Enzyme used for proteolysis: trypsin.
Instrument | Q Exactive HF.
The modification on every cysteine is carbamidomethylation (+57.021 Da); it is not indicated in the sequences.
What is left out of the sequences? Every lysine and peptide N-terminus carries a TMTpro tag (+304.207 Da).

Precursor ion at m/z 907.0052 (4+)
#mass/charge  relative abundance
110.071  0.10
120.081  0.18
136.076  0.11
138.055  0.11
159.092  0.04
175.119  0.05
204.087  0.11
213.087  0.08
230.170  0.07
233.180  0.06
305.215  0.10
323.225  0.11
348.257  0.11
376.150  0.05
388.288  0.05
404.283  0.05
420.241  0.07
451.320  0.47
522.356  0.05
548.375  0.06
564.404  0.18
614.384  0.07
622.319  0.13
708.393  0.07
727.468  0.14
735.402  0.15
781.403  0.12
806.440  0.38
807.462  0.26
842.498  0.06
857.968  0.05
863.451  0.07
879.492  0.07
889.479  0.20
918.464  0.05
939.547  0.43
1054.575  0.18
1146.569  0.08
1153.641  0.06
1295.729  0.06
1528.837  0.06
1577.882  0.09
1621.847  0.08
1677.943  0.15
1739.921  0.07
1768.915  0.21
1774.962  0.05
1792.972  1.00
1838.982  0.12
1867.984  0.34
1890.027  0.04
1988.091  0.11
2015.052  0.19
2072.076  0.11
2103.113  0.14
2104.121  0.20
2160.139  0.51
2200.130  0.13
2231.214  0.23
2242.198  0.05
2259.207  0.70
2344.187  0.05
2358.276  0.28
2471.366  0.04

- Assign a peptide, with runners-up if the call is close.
  #1 DFVDHLDKVDPVDGVVLVDPDYLK: 99%

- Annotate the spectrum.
  1792.972: b10; 451.320: y1; 939.547: y5; 2104.121: b13; 564.404: y2; 120.081: Imm-F; 1054.575: y6; 1677.943: b9; 727.468: y3; 781.403: b4; 136.076: Imm-Y; 110.071: Imm-H; 305.215: tag ion; 1146.569: b7; 420.241: b1; 1153.641: y7; 842.498: y4; 1774.962: b10-H2O; 918.464: b5; 2242.198: b15-H2O; 376.150: PDY internal; 1890.027: b11

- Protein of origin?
  Beta-arrestin-2 (Arrb2, P29067), residues 27 to 50.